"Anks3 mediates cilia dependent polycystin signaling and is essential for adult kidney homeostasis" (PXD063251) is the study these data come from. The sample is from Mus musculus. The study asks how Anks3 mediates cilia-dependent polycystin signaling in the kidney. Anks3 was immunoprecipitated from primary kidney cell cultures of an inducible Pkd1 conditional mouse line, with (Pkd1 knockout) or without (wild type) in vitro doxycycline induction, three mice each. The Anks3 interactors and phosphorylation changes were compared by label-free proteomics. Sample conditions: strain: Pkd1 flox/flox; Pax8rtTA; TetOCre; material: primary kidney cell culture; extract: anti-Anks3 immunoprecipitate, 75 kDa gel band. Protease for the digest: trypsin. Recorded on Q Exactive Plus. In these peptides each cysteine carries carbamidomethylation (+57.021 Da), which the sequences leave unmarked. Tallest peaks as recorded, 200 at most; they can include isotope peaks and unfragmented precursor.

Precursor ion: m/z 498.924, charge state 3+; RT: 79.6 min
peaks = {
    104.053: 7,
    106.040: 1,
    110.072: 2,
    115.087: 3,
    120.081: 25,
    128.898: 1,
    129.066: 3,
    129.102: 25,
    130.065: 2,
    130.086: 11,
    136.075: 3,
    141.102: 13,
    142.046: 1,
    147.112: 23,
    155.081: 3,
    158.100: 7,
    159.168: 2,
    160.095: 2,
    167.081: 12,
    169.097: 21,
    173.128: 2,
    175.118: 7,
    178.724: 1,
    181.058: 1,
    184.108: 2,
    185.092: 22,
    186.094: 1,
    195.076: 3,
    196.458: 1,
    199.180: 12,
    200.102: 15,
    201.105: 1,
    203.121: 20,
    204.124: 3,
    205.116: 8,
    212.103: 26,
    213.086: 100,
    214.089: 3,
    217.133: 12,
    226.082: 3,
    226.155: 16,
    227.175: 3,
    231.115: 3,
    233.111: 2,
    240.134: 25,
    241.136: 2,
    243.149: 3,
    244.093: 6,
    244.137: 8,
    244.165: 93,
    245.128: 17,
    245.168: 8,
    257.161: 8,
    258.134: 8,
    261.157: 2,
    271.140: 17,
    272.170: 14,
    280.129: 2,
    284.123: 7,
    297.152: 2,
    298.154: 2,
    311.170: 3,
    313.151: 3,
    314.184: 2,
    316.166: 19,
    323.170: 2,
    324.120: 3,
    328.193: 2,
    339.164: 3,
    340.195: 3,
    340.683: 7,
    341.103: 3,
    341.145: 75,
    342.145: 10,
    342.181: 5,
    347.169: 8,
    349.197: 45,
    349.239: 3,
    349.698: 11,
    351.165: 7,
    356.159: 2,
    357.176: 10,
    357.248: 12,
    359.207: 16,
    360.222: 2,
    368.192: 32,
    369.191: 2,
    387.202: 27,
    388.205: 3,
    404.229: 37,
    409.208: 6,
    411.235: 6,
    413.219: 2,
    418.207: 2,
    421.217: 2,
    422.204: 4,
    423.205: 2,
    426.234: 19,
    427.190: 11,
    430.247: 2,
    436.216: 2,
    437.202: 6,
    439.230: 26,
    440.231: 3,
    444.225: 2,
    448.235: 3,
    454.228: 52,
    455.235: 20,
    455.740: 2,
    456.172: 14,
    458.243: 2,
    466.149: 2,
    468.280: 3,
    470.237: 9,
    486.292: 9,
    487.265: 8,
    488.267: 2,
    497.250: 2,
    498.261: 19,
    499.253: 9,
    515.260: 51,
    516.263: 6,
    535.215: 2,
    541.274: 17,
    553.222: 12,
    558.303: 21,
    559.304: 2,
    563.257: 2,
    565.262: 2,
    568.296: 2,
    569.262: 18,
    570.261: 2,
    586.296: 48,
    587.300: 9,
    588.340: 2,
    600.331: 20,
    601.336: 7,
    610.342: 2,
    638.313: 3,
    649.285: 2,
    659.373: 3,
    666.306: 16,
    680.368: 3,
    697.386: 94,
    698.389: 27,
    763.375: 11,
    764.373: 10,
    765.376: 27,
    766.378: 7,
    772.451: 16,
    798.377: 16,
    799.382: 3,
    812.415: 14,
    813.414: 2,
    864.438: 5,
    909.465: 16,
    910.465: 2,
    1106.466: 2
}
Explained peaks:
- imm(F), 120.081
- y1-H2O, 129.102
- y1-NH3, 130.086
- y1, 147.112
- a2, 217.133
- y2-H2O, 226.155
- internal-PAA, 240.134
- internal-PAA M+1, 241.136
- y2, 244.165
- b2, 245.128
- y2 M+1, 245.168
- internal-AAQ, 271.140
- internal-APD, 284.123
- internal-QAP, 297.152
- b3-H2O, 298.154
- b3, 316.166
- internal-NEI-H2O, 339.164
- y6-H2O^2, 340.195
- y6-NH3^2, 340.683
- internal-PNE, 341.145
- internal-PNE M+1, 342.145
- y6^2, 349.197
- y6^2 M+1, 349.698
- internal-NEI, 357.176
- y3, 357.248
- a4, 359.207
- internal-PAAQ, 368.192
- b4, 387.202
- b4 M+1, 388.205
- internal-PAAQA, 439.230
- internal-PAAQA M+1, 440.231
- internal-PNEI, 454.228
- internal-PNEI M+1, 455.235
- internal-DPNE, 456.172
- y4-H2O, 468.280
- y4, 486.292
- a5, 487.265
- a5 M+1, 488.267
- b5-H2O, 497.250
- b5, 515.260
- b5 M+1, 516.263
- internal-PDPNE, 553.222
- a6, 558.303
- a6 M+1, 559.304
- b6, 586.296
- b6 M+1, 587.300
- y5, 600.331
- y5 M+1, 601.336
- internal-PDPNEI, 666.306
- y6, 697.386
- y6 M+1, 698.389
- b8, 798.377
- b8 M+1, 799.382
- y7, 812.415
- y7 M+1, 813.414
- y8, 909.465
- y8 M+1, 910.465
Sequence: FPAAQAPDPNEIPK - 98%
Modifications: none
Molecular formula: C68H103N17O21
Calculated mass: 1493.7514 Da
Intensity explained: 60%
Protein: Actin-binding LIM protein 1 (Ablim1, Q8K4G5)
Location: 634-647